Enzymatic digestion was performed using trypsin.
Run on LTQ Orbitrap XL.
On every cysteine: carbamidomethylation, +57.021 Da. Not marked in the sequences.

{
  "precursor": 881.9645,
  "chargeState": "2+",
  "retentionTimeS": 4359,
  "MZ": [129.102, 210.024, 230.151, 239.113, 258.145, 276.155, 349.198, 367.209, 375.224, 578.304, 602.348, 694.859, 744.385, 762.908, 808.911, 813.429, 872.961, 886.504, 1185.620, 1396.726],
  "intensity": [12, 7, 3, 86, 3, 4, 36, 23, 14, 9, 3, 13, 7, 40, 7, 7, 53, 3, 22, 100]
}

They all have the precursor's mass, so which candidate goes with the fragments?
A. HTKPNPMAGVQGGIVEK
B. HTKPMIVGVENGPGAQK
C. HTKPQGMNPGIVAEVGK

A, sequence HTKPNPMAGVQGGIVEK. Matching b and y ions: 14 for A, 6 for B and 7 for C.

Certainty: very strong, 99%
Fragment annotation:
1396.726 y14
239.113 b2
872.961 prec-H2O²⁺
762.908 y15²⁺
349.198 b3-H2O
367.209 b3
1185.620 y12
375.224 y3
694.859 b14²⁺
129.102 y1-H2O
578.304 b5
808.911 b16²⁺
813.429 y16²⁺
744.385 b15²⁺
276.155 y2
602.348 y6
230.151 internal TK
886.504 y9
258.145 y2-H2O